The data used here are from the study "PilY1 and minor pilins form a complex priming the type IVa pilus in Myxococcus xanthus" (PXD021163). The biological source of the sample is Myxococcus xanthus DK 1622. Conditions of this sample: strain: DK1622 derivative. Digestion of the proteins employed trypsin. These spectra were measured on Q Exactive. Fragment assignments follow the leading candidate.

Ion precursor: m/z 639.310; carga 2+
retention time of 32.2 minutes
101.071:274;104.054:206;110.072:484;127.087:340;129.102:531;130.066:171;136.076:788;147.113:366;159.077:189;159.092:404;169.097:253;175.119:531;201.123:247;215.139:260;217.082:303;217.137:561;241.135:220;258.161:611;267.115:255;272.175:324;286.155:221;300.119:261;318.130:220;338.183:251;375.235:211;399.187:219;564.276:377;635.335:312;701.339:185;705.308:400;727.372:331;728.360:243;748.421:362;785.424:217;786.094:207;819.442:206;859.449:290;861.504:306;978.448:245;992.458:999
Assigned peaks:
* 175.119 = y1 +R
* 338.183 = y2 +Y
* 564.276 = y4 +PE
* 701.339 = y5 +H
* 992.458 = y8 +GAY
* 286.155 = b2 +WV
* 258.161 = a2
* 110.072 = imm(H)
* 136.076 = imm(Y)
* 159.092 = imm(W)
Rank 1: WVGAYHPEYR [secure, 99%]
Mods: none
Formula: C61H80N16O15
Calculated mass: 1276.5989 Da
Share of listed intensity explained: 36%
Bonds covered: 5 of 9
Stretches of unproven order: W1-V2, G3-Y5, P7-E8
Probably mixed in: SETVIISTGATAK, charge 2, m/z 639.35; its peaks: y1 147.113, b2 217.082, b3 318.130, y7 635.335, y8 748.421, y9 861.504